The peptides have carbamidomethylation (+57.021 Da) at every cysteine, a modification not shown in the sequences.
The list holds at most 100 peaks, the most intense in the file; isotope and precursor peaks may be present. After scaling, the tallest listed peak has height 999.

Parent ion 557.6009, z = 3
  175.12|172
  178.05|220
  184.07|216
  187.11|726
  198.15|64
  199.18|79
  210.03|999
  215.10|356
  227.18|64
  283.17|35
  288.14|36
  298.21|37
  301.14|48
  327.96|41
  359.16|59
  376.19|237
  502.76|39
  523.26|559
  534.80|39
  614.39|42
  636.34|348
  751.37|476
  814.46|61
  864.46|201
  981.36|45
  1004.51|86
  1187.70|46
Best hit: DVLSGMGM(+15.99)LDIFSNR (prob. 50%) or DVLSGM(+15.99)GMLDIFSNR (prob. 50%)
Localization is not certain.
Taxon: Salmo salar
Neutral mass: 1669.781 Da
Assigned peaks (best match): 175.12 y1; 376.19 y3; 523.26 y4; 636.34 y5; 751.37 y6; 864.46 y7; 215.10 b2; 1004.51 y9-CH4SO; 187.11 a2

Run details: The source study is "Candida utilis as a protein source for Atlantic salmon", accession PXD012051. Source species: Salmo salar. The enzyme used for digestion was trypsin. MS/MS acquired on Q Exactive.